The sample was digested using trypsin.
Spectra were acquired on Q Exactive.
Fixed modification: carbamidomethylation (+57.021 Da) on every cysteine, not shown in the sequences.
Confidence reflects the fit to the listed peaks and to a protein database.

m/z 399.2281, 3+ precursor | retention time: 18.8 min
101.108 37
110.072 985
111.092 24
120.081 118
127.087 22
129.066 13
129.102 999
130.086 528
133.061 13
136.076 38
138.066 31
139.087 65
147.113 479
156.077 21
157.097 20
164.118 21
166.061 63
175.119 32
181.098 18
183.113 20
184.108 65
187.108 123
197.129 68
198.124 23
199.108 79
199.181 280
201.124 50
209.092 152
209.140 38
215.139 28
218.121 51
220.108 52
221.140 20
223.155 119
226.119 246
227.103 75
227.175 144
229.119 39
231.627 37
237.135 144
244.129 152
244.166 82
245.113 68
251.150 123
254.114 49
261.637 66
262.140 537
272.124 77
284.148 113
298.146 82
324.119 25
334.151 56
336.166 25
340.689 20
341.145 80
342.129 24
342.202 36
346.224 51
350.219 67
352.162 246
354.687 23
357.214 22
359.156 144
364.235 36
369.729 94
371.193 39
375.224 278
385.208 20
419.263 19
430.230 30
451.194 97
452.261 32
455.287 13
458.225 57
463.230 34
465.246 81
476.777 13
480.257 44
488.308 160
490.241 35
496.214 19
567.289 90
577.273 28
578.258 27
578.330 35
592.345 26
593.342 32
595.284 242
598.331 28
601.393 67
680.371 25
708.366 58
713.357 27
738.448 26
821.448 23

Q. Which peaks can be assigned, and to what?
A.
147.113	y1 +K
262.140	y2 +D
375.224	y3 +L
488.308	y4 +I
601.393	y5 +I
738.448	y6 +H
369.729	y6++
419.263	y7++ +V
476.777	y8++ +D
244.129	b2 +DK
359.156	b3 +D
458.225	b4 +V
595.284	b5 +H
298.146	b5++
708.366	b6 +I
354.687	b6++
821.448	b7 +I
129.102	y1-H2O
130.086	y1-NH3
245.113	y2-NH3
357.214	y3-H2O
226.119	b2-H2O
227.103	b2-NH3
341.145	b3-H2O
342.129	b3-NH3
577.273	b5-H2O
578.258	b5-NH3
430.230	a4
567.289	a5
680.371	a6
199.181	internal-II-CO
201.124	internal-LD-CO
209.140	internal-VH-CO
223.155	internal-HI-CO
227.175	internal-II
229.119	internal-LD
237.135	internal-VH
251.150	internal-HI
342.202	internal-ILD
350.219	internal-VHI
352.162	internal-DVH
364.235	internal-HII
455.287	internal-IILD
465.246	internal-DVHI
480.257	internal-KDVH
101.108	immonium K
110.072	immonium H

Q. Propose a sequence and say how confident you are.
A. DKDVHIILDK (0.99)

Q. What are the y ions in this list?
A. y1, y2, y3, y4, y5, y6, y7 and y8.

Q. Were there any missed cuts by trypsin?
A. Yes, 1: after K2.